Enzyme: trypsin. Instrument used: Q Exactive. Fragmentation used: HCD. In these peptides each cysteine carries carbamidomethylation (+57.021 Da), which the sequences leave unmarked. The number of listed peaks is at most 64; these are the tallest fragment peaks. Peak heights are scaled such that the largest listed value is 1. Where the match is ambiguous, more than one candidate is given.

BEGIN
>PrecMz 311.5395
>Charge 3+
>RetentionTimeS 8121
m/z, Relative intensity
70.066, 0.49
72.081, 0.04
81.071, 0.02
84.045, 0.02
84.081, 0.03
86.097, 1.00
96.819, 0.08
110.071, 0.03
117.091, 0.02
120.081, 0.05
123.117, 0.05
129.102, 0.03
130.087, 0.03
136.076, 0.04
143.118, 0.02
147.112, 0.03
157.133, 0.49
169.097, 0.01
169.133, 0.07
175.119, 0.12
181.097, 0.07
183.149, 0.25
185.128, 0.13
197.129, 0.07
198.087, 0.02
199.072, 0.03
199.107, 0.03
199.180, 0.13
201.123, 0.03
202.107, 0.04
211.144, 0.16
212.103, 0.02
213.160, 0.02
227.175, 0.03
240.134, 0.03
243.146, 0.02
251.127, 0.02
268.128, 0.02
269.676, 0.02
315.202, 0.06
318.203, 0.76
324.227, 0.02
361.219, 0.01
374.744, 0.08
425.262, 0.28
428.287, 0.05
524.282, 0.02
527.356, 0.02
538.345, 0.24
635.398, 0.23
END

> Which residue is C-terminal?
R = arginine.

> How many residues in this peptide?
A total of 8 residues.

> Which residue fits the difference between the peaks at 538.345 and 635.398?
The gap equals 97.053 and corresponds to proline (P), which has a residue mass of 97.053.

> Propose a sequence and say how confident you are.
ALLPLLHR
Confidence in the match: very strong, 99%

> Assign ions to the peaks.
P immonium	70.066
L/I immonium	86.097
H immonium	110.071
a(2)	157.133
y(1)	175.119
internal LP-CO	183.149
b(2)	185.128
internal LL-CO	199.180
internal LP	211.144
internal LL	227.175
y(4)++	269.676
y(5)++	318.203
internal LLP	324.227
y(6)++	374.744
y(3)	425.262
y(4)	538.345
y(5)	635.398

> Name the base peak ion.
For m/z 86.097, the assignment is L/I immonium: the immonium ion of leucine or isoleucine.

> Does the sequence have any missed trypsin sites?
No, none.